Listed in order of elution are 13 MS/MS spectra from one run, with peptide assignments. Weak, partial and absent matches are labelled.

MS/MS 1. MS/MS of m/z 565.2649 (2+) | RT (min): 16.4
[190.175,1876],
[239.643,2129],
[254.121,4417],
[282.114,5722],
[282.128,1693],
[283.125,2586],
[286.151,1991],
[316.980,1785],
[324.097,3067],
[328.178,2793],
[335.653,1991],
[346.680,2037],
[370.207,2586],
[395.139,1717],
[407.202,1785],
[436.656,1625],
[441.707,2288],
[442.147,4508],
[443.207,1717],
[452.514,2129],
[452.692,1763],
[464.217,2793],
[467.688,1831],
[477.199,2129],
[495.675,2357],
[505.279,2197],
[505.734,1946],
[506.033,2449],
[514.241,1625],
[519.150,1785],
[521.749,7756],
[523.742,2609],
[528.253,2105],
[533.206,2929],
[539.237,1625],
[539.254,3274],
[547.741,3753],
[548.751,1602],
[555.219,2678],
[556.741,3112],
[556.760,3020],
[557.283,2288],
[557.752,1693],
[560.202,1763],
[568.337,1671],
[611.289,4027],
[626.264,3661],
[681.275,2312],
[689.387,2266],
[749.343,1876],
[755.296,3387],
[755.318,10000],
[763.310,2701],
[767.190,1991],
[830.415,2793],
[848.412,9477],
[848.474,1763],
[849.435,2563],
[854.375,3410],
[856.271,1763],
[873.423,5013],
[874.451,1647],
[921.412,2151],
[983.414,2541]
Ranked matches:
- SH[Carbamidomethyl]C[Carbamidomethyl]IAEVEK | medium
Annotated peaks:
848.412 y7
521.749 y8^2
282.114 b2
442.147 b3
626.264 b5
854.375 b7
983.414 b8
557.283 y5-H2O
254.121 a2
539.237 int H[Carbamidomethyl]C[Carbamidomethyl]IA

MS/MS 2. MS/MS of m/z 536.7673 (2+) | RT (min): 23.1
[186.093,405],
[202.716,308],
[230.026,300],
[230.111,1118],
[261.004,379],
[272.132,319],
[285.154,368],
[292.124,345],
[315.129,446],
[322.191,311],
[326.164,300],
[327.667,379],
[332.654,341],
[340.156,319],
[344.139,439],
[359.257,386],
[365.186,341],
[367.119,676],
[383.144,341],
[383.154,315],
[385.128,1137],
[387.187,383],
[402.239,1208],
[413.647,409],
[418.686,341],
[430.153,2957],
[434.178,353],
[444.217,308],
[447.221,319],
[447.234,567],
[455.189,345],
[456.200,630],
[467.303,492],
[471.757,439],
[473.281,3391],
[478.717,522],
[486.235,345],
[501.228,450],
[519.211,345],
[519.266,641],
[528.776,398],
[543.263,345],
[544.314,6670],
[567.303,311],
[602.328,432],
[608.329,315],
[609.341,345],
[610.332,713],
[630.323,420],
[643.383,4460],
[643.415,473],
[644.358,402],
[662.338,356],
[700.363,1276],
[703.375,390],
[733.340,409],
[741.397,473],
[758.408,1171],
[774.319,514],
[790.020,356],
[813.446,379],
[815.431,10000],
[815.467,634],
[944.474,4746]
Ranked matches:
- [Carbamidomethyl]-AEGDVAALNR | fairly high
Annotated peaks:
402.239 y3
473.281 y4
544.314 y5
643.383 y6
322.191 y6^2
758.408 y7
815.431 y8
944.474 y9
315.129 b3
430.153 b4
272.132 y2-NH3
230.111 a2

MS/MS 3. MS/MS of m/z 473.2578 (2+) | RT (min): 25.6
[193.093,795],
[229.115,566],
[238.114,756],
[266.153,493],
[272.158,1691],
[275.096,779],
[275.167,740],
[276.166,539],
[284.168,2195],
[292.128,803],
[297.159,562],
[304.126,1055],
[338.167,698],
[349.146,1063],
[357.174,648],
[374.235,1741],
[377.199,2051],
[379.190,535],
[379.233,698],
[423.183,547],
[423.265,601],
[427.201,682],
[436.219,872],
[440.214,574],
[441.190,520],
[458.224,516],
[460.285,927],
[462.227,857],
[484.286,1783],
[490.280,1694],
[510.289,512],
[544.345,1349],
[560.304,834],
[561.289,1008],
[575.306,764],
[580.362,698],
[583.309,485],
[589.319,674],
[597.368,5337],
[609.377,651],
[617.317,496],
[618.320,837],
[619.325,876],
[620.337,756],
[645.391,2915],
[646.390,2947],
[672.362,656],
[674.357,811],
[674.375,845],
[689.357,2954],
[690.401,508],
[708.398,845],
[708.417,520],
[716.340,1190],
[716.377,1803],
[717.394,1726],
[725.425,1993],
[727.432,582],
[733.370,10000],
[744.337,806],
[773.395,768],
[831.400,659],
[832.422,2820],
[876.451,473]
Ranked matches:
- IDRVE[Carbamidomethyl]TR | low
Annotated peaks:
276.166 y2
462.227 y3
561.289 y4
717.394 y5
832.422 y6
229.115 b2
484.286 b4
377.199 b6-H2O^2

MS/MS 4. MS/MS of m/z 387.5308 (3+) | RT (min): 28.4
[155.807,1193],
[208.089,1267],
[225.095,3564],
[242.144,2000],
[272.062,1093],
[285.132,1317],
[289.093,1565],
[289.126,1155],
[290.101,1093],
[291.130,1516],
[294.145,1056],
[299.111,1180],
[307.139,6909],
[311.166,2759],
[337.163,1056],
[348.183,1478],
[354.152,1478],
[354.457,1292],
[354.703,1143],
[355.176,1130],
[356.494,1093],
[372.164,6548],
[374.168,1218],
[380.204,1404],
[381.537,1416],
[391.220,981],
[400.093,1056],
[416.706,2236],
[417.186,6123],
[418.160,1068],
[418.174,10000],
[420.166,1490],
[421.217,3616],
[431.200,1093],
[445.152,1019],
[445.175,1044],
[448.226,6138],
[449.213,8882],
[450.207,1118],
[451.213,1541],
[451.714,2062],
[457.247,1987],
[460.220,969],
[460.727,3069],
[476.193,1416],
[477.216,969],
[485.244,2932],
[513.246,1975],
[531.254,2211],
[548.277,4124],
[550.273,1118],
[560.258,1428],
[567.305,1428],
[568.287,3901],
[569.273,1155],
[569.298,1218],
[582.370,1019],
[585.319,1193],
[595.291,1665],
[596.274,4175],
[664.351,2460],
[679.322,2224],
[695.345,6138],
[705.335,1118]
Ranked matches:
- QLSHFLQC[Carbamidomethyl]K | high
Annotated peaks:
307.139 y2
548.277 y4
695.345 y5
348.183 y5^2
416.706 y6^2
460.220 y7^2
242.144 b2
417.186 y3-H2O
418.174 y3-NH3
531.254 y4-NH3
451.213 y7-H2O^2
451.714 y7-NH3^2
311.166 b3-H2O
448.226 b4-H2O
449.213 b4-NH3
595.291 b5-H2O
596.274 b5-NH3
355.176 b6-NH3^2
225.095 int SH
285.132 int HF
289.093 int QC[Carbamidomethyl]
354.152 int SHF-H2O
372.164 int SHF
485.244 int LSHF

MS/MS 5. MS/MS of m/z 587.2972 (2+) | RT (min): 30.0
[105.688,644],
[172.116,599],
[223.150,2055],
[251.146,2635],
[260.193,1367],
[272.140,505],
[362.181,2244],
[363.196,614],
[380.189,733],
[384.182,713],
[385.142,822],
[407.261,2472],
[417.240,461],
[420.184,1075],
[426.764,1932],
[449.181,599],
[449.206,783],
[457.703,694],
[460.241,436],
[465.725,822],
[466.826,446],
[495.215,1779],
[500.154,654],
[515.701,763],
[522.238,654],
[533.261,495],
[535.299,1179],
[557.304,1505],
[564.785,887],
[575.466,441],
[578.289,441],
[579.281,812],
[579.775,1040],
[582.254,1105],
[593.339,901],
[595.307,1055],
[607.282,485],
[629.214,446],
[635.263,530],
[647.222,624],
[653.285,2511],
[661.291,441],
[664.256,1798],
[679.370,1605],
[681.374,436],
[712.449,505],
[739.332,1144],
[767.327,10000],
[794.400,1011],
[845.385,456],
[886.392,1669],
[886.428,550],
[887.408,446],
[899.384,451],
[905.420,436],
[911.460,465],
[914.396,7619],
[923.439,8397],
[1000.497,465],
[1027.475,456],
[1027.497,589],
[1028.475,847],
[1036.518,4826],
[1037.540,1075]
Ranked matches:
- HLEDSANFIK | high
Annotated peaks:
260.193 y2
407.261 y3
679.370 y6
794.400 y7
923.439 y8
1036.518 y9
251.146 b2
380.189 b3
495.215 b4
582.254 b5
653.285 b6
767.327 b7
914.396 b8
457.703 b8^2
1027.475 b9
905.420 y8-H2O
362.181 b3-H2O
635.263 b6-H2O
449.181 b8-NH3^2
223.150 a2
739.332 a7
886.392 a8
578.289 parent-H2O^2
420.184 int SANF

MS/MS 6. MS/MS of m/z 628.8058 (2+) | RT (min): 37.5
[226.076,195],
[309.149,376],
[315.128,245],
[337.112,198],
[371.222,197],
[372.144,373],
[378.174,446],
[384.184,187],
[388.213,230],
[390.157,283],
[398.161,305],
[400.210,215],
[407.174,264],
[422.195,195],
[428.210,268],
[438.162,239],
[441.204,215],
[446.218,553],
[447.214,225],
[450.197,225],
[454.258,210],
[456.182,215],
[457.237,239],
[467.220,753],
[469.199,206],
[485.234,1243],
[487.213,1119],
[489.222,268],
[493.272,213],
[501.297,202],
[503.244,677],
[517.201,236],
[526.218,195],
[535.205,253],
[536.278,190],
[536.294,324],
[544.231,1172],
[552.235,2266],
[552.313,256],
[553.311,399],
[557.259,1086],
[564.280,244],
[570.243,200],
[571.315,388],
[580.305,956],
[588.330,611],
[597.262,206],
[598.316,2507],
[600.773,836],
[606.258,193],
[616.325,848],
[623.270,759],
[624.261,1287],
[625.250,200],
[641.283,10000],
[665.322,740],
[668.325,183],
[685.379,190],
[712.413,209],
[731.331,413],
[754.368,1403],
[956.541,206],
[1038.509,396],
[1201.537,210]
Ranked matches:
- GLSSGTLPGPGNEA | fairly high
Annotated peaks:
390.157 y4
487.213 y5
544.231 y6
641.283 y7
754.368 y8
503.244 b6
616.325 b7
1038.509 b12
315.128 y3-H2O
372.144 y4-H2O
469.199 y5-H2O
526.218 y6-H2O
623.270 y7-H2O
624.261 y7-NH3
384.184 b5-H2O
485.234 b6-H2O
598.316 b7-H2O
588.330 a7
398.161 int PGNE
552.235 int PGPGNE

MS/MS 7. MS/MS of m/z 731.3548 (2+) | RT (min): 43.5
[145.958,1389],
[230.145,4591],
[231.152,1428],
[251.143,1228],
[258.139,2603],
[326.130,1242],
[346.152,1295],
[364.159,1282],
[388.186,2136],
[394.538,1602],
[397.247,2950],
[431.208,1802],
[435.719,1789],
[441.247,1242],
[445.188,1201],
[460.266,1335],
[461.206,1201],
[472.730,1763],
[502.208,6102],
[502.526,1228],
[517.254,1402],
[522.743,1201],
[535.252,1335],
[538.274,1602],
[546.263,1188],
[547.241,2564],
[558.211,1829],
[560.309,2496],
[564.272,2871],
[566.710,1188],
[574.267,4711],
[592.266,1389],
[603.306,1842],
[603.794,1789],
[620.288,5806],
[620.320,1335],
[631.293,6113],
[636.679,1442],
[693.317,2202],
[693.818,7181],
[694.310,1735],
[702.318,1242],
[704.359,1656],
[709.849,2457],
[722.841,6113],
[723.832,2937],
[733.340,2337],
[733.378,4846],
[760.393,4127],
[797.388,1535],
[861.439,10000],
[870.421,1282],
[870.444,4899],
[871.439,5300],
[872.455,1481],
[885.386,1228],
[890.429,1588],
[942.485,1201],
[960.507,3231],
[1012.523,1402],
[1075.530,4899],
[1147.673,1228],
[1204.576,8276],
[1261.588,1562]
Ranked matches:
- [Carbamidomethyl]-SLEDVTAEYIHK | medium
- SLE[Carbamidomethyl]DVTAEYIHK | very low
Too few site-determining ions to place the modification firmly.
Annotated peaks (top candidate):
397.247 y3
560.309 y4
760.393 y6
861.439 y7
960.507 y8
1075.530 y9
538.274 y9^2
1204.576 y10
258.139 b2
502.208 b4
702.318 b6
942.485 y8-H2O
230.145 a2
722.841 parent-NH3^2
445.188 int EDVT
231.152 a2+i

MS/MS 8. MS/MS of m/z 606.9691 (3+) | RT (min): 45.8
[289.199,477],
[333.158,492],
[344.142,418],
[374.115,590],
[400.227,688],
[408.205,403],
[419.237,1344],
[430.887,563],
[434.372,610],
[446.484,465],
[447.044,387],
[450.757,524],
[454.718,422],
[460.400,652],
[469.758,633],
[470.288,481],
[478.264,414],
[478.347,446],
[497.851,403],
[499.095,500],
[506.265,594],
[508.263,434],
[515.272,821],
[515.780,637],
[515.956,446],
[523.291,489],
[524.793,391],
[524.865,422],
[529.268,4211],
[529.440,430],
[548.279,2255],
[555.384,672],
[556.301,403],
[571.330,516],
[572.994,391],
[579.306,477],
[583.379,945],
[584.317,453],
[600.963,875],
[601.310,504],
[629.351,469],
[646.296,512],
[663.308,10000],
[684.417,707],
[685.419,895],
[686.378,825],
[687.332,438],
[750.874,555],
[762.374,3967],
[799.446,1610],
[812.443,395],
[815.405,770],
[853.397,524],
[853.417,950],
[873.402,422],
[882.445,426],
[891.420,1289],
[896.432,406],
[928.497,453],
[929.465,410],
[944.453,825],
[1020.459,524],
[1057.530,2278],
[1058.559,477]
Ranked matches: none found

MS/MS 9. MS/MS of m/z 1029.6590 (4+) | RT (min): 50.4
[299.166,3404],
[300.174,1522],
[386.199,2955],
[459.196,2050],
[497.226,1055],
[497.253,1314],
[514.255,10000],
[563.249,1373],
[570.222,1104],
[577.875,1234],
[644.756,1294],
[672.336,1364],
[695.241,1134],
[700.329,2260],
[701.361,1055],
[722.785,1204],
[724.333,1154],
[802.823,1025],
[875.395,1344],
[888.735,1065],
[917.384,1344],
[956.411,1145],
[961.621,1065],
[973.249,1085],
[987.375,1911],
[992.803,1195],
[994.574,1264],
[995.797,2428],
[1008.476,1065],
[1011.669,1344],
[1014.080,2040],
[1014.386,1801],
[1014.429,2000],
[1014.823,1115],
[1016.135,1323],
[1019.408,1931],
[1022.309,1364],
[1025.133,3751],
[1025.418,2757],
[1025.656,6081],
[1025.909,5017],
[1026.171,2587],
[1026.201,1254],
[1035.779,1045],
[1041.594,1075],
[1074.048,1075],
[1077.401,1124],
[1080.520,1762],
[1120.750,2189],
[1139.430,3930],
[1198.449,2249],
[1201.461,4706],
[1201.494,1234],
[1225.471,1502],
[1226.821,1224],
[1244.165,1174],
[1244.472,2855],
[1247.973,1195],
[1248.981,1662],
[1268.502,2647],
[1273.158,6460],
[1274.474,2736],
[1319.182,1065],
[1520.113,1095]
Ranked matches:
- [Carbamidomethyl]-LQSGAWGC[Carbamidomethyl]C[Carbamidomethyl]PFTQAVC[Carbamidomethyl]C[Carbamidomethyl]EDHIHC[Carbamidomethyl]C[Carbamidomethyl]PAGFTC[Carbamidomethyl]DTQK | very low
Annotated peaks:
956.411 y8
722.785 y12^2
1198.449 y19^2
1247.973 y20^2
1520.113 y25^2
1139.430 y28^3
1201.461 y29^3
1244.165 y31^3
1273.158 y32^3
299.166 b2
386.199 b3
514.255 b5
700.329 b6
917.384 b8
1077.401 b9
1274.474 y21-H2O^2
497.226 b5-NH3
1025.418 parent-NH3^4
459.196 int QAVC[Carbamidomethyl]

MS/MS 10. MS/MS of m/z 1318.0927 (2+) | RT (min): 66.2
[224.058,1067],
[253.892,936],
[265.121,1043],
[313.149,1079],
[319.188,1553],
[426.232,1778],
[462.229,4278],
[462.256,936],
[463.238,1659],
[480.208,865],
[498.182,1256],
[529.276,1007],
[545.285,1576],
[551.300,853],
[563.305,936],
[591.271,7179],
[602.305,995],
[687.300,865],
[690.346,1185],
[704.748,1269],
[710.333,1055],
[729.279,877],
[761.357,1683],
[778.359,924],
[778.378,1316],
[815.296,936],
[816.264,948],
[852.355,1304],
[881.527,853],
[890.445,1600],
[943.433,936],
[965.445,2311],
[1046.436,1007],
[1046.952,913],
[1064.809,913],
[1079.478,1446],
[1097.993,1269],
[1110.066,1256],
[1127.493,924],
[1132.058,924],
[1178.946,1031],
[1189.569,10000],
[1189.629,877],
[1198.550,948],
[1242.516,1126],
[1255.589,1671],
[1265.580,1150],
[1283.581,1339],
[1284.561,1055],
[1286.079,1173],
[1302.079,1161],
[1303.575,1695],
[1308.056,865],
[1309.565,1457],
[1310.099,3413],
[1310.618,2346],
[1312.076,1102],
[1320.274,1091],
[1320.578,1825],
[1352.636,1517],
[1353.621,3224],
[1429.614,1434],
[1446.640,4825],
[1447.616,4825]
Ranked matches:
- [Carbamidomethyl]-SVSLTC[Carbamidomethyl]M[Oxidation]INGFYPSDISVEWEK | low
Annotated peaks:
462.229 y3
591.271 y4
690.346 y5
890.445 y7
1189.569 y10
1352.636 y11
545.285 b5
852.355 b7
965.445 b8
1079.478 b9
1283.581 b11
1446.640 b12
313.149 b3-H2O
426.232 b4-H2O
687.300 b6-H2O
1265.580 b11-H2O
1429.614 b12-NH3

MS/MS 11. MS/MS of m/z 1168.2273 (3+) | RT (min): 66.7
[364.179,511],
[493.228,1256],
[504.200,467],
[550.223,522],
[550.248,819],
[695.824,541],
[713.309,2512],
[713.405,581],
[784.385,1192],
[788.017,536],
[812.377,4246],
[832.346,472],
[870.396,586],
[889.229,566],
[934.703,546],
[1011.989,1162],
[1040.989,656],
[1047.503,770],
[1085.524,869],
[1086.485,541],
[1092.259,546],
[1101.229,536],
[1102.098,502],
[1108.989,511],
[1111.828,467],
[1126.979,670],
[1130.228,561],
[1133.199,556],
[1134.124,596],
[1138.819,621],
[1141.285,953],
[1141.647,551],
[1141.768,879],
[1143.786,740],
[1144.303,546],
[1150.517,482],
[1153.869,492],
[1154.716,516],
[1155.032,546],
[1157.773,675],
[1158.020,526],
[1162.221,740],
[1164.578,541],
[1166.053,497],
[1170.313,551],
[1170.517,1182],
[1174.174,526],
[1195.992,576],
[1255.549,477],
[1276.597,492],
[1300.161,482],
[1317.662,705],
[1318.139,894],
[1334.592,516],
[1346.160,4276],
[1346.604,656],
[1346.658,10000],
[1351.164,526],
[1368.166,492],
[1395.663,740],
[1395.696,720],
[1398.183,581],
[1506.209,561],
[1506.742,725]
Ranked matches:
- SYIEGYVPSQADVAVFEAVSSPPPADLC[Carbamidomethyl]H[Carbamidomethyl]ALR | very low
- SYIEGYVPSQADVAVFE[Carbamidomethyl]AVSSPPPADLC[Carbamidomethyl]HALR | very low
- SYIEGYVPSQADVAVFEAVSSPPPAD[Carbamidomethyl]LC[Carbamidomethyl]HALR | very low
Too few site-determining ions to place the modification firmly.
Annotated peaks (top candidate):
1011.989 y18^2
1346.160 y25^2
1395.696 y26^2
493.228 b4
550.248 b5
713.309 b6
812.377 b7
784.385 a7
1162.221 parent-H2O^3
1346.658 y25^2+i

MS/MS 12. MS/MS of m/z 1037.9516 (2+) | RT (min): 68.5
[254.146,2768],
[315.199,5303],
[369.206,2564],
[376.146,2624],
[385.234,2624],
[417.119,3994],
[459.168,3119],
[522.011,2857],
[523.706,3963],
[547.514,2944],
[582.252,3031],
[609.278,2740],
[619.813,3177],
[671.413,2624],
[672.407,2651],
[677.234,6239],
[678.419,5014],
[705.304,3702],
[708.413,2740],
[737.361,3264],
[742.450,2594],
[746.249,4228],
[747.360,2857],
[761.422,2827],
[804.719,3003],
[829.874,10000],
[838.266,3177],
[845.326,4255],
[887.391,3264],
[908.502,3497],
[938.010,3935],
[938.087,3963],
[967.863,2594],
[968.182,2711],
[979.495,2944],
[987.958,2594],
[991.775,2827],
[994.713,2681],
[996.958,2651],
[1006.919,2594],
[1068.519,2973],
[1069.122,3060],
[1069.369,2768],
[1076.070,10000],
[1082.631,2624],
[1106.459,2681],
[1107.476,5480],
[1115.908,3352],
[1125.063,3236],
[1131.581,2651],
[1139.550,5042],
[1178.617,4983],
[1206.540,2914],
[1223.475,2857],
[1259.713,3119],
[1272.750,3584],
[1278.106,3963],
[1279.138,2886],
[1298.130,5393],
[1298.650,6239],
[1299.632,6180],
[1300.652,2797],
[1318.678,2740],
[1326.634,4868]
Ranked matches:
- [Carbamidomethyl]-DEDPYC[Carbamidomethyl]VAC[Carbamidomethyl]FGELFAPK | very low
Annotated peaks:
315.199 y3
761.422 y7
908.502 y8
1068.519 y9
1139.550 y10
619.813 y11^2
829.874 y14^2
887.391 y15^2
417.119 b3
677.234 b5

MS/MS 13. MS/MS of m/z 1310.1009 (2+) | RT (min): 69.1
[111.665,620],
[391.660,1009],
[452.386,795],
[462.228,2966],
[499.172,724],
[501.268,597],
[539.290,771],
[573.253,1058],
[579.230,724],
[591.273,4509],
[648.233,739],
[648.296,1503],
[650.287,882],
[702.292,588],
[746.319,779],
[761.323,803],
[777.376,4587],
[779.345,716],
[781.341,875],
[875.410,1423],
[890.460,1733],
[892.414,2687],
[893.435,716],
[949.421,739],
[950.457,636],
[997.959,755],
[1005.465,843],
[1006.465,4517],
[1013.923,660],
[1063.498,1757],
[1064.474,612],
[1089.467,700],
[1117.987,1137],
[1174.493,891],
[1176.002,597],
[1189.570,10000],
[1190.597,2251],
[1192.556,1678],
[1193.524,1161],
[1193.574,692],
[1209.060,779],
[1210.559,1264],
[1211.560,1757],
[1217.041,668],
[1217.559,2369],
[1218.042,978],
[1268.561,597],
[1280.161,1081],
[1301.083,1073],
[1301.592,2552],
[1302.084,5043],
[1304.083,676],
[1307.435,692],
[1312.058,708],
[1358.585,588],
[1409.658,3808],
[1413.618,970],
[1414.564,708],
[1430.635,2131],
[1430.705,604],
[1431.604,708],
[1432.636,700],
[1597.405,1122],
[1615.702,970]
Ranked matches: unassigned

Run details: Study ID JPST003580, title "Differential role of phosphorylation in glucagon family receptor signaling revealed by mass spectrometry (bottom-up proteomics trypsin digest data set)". The sample was taken from Homo sapiens. The study asks which C-terminal tail residues of glucagon-family class B1 GPCRs (GCGR, GIPR, GLP-1R) become phosphorylated after agonist stimulation. In this bottom-up dataset, HEK293-derived cells transiently expressing FLAG-tagged GCGR or GIPR were stimulated for 10 min with 1 µM native peptide agonist or DMSO vehicle. In a further GCGR experiment, cells were treated with a biotinylated agonist or antagonist and the receptor was enriched on streptavidin. Receptors were immunoprecipitated or enriched and digested with trypsin for phosphopeptide quantification. The sample: strain: FreeStyle 293-F; material: cells; treatment: vehicle (DMSO); time: 10 min. The peptides result from digestion with trypsin.